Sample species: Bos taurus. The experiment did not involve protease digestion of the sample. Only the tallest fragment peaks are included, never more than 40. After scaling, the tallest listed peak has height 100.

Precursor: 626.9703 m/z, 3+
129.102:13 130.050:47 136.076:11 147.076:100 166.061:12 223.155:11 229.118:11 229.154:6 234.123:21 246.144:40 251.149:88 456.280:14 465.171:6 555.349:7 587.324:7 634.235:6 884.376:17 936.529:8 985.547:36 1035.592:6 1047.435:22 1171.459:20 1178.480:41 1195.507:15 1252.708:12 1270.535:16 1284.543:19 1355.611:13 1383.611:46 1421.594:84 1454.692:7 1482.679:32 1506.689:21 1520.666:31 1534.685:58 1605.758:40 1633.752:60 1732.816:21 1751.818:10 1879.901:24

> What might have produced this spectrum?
{"LHPEEYDYMKDIVVQ": "firm"}

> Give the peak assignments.
  130.050 y1-NH3+
  136.076 immonium Y
  147.076 y1+
  223.155 a2+
  229.118 y2-NH3+
  246.144 y2+
  251.149 b2+
  456.280 internal KDIV
  634.235 internal PEEYD
  884.376 b7+
  1047.435 b8+
  1178.480 b9+
  1421.594 b11+
  1506.689 a12+
  1534.685 b12+
  1605.758 a13+
  1633.752 b13+
  1732.816 b14+

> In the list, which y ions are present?
y1 and y2.